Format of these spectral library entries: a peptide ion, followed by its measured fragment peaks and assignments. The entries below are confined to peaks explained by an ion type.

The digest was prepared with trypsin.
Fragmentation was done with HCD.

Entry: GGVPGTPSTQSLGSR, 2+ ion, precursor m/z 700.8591
> [155.08,174] "int. PG"
> [173.13,35] "int. SL-CO"
> [175.12,111] "y1"
> [201.12,35] "int. SL"
> [214.12,328] "b3"
> [256.13,251] "int. PGT"
> [311.17,208] "b4"
> [319.17,34] "y3"
> [466.74,167] "y9(2+)"
> [508.26,117] "y10-H2O(2+)"
> [517.27,48] "y10(2+)"
> [519.29,49] "y5"
> [585.30,121] "y12-H2O(2+)"
> [594.31,272] "y12(2+)"
> [647.35,39] "y6"
> [748.40,56] "y7"
> [835.43,50] "y8"
> [932.48,999] "y9"
> [1090.55,200] "y11"
> [1187.60,183] "y12"
P(correct): 0.99

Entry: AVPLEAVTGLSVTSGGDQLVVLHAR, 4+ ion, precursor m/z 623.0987
> [110.07,101] "immonium H"
> [143.12,613] "a2"
> [171.11,129] "b2"
> [173.13,100] "int. VT-CO"
> [175.12,493] "y1"
> [183.15,284] "int. PL-CO"
> [201.12,88] "int. VT"
> [211.14,290] "int. PL"
> [243.13,83] "int. LE"
> [246.16,120] "y2"
> [340.19,477] "int. PLE"
> [383.22,424] "y3"
> [411.22,559] "int. PLEA"
> [459.78,84] "y8-NH3(2+)"
> [482.30,101] "a5"
> [496.30,670] "y4"
> [510.29,164] "b5"
> [582.83,146] "y11(2+)"
> [595.37,783] "y5"
> [611.34,98] "int. PLEAVT"
> [626.34,163] "y12(2+)"
> [668.36,162] "y13-NH3(2+)"
> [676.86,406] "y13(2+)"
> [694.44,999] "y6"
> [807.52,405] "y7"
> [935.58,313] "y8"
> [1107.62,119] "y10"
> [1164.65,169] "y11"
> [1251.67,108] "y12"
> [1352.73,92] "y13"
P(correct): 0.99